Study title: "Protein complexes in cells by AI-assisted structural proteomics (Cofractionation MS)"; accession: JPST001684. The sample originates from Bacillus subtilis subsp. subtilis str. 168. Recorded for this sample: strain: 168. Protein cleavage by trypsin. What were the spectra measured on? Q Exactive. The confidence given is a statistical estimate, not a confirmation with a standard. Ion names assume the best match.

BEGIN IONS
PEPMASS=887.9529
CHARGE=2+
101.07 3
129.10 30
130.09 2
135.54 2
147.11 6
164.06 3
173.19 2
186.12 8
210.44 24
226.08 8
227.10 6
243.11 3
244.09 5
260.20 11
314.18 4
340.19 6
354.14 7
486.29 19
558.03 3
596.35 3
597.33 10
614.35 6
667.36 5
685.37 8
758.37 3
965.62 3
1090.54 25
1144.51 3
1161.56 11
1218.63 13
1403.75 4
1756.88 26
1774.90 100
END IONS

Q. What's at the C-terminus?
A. Lysine (K)

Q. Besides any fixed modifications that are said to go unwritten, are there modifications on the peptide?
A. Negative.

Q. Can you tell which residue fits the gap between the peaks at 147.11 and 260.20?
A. Here the gap is 113.09, a match for leucine or isoleucine (L/I) with its residue mass of 113.08.

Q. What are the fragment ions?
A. y1 at 147.11; y2 at 260.20; y4 at 486.29; y5 at 614.35; y9 at 1090.54; y10 at 1218.63; y12 at 1403.75; b2 at 244.09; b6 at 685.37; b10 at 1161.56; b13^2 at 758.37; y1-H2O at 129.10; y1-NH3 at 130.09; y5-H2O at 596.35; y5-NH3 at 597.33; b2-H2O at 226.08; b3-H2O at 354.14; b6-H2O at 667.36; b10-NH3 at 1144.51; prec at 1774.90; int. GK at 186.12; int. PE at 227.10; int. NQ at 243.11; int. QGK at 314.18; int. PEI at 340.19; immonium Q at 101.07

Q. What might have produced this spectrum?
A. ENQGKKPYTDQPEIK, probability 99%